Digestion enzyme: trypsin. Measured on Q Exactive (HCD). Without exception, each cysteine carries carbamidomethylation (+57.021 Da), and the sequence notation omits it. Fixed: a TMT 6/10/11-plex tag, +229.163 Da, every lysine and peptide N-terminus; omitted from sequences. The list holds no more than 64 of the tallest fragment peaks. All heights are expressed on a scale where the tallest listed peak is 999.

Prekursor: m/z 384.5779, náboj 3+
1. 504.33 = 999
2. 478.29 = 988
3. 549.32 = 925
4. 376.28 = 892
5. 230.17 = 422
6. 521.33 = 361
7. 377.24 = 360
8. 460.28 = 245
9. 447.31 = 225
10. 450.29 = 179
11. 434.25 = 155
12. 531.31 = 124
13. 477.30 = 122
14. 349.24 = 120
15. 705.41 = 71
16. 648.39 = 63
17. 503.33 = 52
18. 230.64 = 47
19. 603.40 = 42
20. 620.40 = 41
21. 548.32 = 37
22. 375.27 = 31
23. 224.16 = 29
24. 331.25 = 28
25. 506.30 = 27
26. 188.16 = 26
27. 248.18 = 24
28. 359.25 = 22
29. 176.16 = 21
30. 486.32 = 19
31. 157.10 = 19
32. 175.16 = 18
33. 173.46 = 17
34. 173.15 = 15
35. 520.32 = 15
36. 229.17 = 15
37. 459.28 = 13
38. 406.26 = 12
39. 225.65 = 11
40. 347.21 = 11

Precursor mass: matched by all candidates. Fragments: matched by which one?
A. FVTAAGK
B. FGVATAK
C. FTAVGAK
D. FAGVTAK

Select C (FTAVGAK).

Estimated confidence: 99%
Peaks accounted for:
mz,ion
376.28,y1
447.31,y2
224.16,y2++
504.33,y3
603.40,y4
377.24,b1
478.29,b2
549.32,b3
648.39,b4
705.41,b5
359.25,y1-NH3
486.32,y3-H2O
460.28,b2-H2O
531.31,b3-H2O
349.24,a1
450.29,a2
521.33,a3
620.40,a4
157.10,VG internal
230.17,tag ion